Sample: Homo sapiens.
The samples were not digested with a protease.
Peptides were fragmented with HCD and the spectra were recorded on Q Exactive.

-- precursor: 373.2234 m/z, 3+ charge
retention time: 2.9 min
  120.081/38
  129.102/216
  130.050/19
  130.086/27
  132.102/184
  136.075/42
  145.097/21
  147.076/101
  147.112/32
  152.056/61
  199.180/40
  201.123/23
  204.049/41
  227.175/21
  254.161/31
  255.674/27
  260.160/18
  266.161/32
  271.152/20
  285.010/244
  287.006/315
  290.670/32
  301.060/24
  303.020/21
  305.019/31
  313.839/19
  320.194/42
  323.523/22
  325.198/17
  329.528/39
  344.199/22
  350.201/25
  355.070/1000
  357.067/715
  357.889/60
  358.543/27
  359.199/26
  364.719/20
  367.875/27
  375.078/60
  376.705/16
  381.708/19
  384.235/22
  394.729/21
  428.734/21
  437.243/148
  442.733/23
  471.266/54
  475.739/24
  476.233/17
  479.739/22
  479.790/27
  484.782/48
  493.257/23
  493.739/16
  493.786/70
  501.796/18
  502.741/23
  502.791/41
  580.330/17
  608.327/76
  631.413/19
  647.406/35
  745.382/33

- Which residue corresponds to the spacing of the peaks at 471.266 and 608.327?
  Gap 137.061: histidine (H), residue mass 137.059.

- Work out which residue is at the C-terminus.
  L/I, leucine or isoleucine.

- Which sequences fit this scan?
  NRISHHKIL
P(correct): 99%

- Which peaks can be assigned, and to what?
  y1 = 132.102, y2-H2O = 227.175, y4 2+ = 255.674, b2 = 271.152, b3 = 384.235, b7-NH3 2+ = 428.734, b7 2+ = 437.243, b4 = 471.266, b8-H2O 2+ = 484.782, b8 2+ = 493.786, a5 = 580.330, b5 = 608.327, y5 = 647.406, b6 = 745.382

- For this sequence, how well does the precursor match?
  Calculation gives m/z 373.2245, hence an error of -2.9 ppm.

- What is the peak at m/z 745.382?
  The peak at m/z 745.382 is assigned to b6, which represents the first 6 residues (NRISHH), charge 1+.